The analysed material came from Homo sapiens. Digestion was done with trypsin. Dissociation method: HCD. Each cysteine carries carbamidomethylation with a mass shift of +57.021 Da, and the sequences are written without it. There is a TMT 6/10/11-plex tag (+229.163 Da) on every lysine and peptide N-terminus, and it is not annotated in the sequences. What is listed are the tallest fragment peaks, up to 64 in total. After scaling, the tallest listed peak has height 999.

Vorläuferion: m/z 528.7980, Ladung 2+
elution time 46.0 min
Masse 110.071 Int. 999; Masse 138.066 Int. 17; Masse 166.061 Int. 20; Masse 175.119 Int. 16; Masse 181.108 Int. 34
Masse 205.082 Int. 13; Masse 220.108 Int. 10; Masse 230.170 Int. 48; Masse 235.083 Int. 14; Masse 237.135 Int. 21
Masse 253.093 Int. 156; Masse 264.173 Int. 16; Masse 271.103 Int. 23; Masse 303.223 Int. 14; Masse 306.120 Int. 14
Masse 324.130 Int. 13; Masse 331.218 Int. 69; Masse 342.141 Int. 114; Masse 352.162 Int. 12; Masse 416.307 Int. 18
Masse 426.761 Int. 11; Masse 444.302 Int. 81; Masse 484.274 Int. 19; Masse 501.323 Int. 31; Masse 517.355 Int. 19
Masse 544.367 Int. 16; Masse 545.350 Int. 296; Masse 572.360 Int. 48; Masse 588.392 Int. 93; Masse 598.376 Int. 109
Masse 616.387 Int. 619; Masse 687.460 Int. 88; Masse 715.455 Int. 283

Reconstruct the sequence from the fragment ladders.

Converting the precursor at m/z 528.7980 (2+) to neutral mass gives 1055.581 Da.

For the b series, read from the N-terminus and start from a proton (1.007):
b1 331.218: +330.211 = T with the terminal +229.16
b2 444.302: +113.084 = L/I
b3 545.350: +101.048 = T
b4 616.387: +71.037 = A
b5 715.455: +99.068 = V
From the final b ion to the full peptide (MH+, water subtracted): 323.12 = maybe H + W; order not shown

What the steps support is TLTAV[323.12]; they leave the rest open. Mass does not tell L from I, so L stands for either.

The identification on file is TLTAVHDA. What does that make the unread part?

323.12: HDA, 323.123 by calculation
Peptide mass: 1055.581 Da (calculated).

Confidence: 0.99
Annotation:
110.07  H immonium
205.08  y2
230.17  cleaved tag
237.14  int. VH
253.09  int. HD
303.22  a1
324.13  y3-H2O
331.22  b1
342.14  y3
352.16  int. VHD
416.31  a2
426.76  b6++
444.30  b2
484.27  b7++
517.36  a3
545.35  b3
588.39  a4
598.38  b4-H2O
616.39  b4
687.46  a5
715.46  b5